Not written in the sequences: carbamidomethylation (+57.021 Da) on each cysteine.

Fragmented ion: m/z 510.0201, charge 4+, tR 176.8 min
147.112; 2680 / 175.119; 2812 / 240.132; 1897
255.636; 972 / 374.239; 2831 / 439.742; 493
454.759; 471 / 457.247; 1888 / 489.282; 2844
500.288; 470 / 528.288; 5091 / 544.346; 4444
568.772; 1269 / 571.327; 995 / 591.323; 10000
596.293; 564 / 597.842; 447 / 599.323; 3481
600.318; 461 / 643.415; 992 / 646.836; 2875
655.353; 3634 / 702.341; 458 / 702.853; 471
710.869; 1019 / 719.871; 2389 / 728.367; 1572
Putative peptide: TRAQAAEQGFVETLFGRR
Confidence in the match: 90%
Calculated monoisotopic mass: 2036.0552 Da
Precursor mass error: -1.9 ppm
Matched intensity: 68%
Bonds covered: 8 of 17
From protein: DNA polymerase I (polA, Q88RK6)
Protein positions: 792-809
Observed mass: 2036.051 Da
Order not shown by the fragments: T1-Q4, G9-F10, E12-R17
Marked peaks:
591.323	y10++
528.288	b5
655.353	y11++
599.323	b6
646.836	y11-NH3++
489.282	y8++
175.119	y1
719.871	y12++
457.247	b4
728.367	b7
710.869	y12-H2O++
571.327	a6
439.742	y7++

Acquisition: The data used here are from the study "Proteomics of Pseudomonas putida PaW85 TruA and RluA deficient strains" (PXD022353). The sample comes from Pseudomonas putida KT2440. Conditions of this sample: strain: PaW85 (KT2440 isogenic); material: whole cells; genotype: truA deletion; medium: M9 glucose + casamino acids; time: mid-log phase. The peptides come from proteins digested with trypsin. Run on LTQ Orbitrap XL.